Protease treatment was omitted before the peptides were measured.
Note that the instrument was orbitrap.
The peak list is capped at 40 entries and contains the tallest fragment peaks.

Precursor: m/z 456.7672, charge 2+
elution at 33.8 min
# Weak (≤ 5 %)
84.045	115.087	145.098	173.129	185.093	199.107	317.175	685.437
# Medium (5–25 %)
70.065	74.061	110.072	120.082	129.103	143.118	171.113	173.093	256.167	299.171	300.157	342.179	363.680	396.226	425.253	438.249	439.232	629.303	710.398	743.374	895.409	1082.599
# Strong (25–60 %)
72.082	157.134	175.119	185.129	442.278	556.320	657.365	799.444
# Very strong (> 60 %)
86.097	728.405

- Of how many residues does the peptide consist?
  Residues: 9.

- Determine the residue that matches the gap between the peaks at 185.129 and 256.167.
  The gap equals 71.038 and corresponds to alanine (A), which has a residue mass of 71.037.

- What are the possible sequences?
  LAATNPAVR
Estimated confidence: 99%

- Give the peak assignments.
  175.12: y1
442.28: y4
556.32: y5
657.37: y6
728.41: y7
799.44: y8
185.13: b2
256.17: b3
425.25: y4-17
710.40: y7-18
157.13: a2
143.12: int(AV-28)
145.10: int(AT-28)
171.11: int(AV)
173.09: int(AT)
70.07: imm P
72.08: imm V
74.06: imm T
86.10: imm L/I